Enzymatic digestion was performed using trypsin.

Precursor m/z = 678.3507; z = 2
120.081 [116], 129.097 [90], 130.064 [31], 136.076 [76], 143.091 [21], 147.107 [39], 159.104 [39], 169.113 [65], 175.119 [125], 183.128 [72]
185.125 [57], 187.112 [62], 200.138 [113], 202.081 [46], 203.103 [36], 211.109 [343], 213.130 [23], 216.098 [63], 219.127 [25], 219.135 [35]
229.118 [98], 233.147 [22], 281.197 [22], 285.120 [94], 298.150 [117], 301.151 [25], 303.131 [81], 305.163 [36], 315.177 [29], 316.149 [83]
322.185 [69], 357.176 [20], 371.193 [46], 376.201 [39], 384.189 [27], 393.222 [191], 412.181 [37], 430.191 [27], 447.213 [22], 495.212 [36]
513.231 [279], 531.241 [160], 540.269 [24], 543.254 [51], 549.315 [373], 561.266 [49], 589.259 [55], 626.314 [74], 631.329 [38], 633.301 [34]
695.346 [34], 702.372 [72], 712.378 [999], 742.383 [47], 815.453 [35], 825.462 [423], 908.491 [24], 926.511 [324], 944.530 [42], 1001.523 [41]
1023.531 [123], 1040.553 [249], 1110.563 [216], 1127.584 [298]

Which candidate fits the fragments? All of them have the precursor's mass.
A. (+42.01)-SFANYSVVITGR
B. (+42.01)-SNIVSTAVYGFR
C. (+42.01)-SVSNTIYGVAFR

Candidate C.

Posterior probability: 0.99
Fragment annotation: 712.378 is y6, 825.462 is y7, 549.315 is y5, 211.109 is b2-H2O, 926.511 is y8, 1127.584 is y10, 513.231 is b5-H2O, 1040.553 is y9, 1110.563 is y10-NH3, 393.222 is y3, 531.241 is b5, 175.119 is y1, 1023.531 is y9-NH3, 120.081 is imm(F), 229.118 is b2, 285.120 is internal SNT-H2O, 316.149 is b3, 303.131 is internal SNT, 136.076 is imm(Y), 626.314 is b6-H2O, 322.185 is y2, 216.098 is internal NT, 202.081 is internal SN, 376.201 is y3-NH3, 412.181 is b4-H2O, 305.163 is y2-NH3, 695.346 is y6-NH3, 430.191 is b4, 301.151 is internal VSN, 908.491 is y8-H2O